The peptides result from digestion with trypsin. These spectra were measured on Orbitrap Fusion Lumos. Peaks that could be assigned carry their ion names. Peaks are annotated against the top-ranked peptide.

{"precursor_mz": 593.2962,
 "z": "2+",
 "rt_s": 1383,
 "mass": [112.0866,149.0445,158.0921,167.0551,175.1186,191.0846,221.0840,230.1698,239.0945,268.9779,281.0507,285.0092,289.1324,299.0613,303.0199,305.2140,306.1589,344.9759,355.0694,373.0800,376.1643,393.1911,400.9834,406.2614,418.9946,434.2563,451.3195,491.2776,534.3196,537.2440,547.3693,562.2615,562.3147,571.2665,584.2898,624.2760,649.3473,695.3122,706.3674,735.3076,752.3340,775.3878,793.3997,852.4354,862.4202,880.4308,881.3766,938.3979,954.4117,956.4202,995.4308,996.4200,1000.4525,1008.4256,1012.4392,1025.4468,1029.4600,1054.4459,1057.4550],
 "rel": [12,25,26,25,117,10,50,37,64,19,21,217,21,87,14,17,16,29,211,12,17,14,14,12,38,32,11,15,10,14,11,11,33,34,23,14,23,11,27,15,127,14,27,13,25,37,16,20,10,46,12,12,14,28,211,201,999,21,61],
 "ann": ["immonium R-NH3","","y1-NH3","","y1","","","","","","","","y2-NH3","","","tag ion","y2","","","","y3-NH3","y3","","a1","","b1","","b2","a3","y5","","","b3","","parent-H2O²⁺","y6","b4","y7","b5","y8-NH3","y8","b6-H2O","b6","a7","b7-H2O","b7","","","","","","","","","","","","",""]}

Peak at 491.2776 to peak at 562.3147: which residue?
With a residue mass of 71.0371, alanine (A) matches the gap of 71.0371.

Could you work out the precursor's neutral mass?
(m/z − 1.00728) × 2 = 1184.578 Da.

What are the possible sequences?
(tmtpro)-EGASGSSMR 99%